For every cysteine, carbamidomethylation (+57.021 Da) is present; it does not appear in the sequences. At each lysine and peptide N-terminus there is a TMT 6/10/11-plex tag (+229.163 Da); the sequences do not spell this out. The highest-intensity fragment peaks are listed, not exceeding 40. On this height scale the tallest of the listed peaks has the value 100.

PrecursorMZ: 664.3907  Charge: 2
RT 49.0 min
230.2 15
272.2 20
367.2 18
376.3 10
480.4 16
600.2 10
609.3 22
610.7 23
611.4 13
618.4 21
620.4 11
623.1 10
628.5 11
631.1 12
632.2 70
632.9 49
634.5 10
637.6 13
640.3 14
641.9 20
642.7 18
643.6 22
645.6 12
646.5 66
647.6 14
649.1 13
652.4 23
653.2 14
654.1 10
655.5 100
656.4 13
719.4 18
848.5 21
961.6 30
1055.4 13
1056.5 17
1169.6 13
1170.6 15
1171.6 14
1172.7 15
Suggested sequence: HLETGGQK
Probability: 0.99
Other possibilities: none close
Mods: only the fixed ones
Elemental formula: C52[13C]8H100N14[15N]2O17
Calculated monoisotopic mass: 1326.7661 Da
Mass error: +0.5 ppm
Matched intensity: 30%
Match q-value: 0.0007
Source protein: Golgi-specific brefeldin A-resistance guanine nucleotide exchange factor 1 (GBF1, Q92538)
Measured neutral mass: 1326.767 Da
Stretches of unproven order: G5-Q7
Ions assigned: b1 (367.2) | y1 (376.3) | b2 (480.4) | b3 (609.3) | y4 (618.4) | precursor-18(2+) (655.5) | y5 (719.4) | y6 (848.5) | y7 (961.6)

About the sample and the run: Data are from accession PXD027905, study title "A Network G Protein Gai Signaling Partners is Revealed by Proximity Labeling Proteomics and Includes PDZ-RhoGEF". Organism(s): Homo sapiens. Proteolysis: trypsin. Instrument and fragmentation method: Orbitrap Fusion, CID. Fragment tolerance: 0.5 m/z.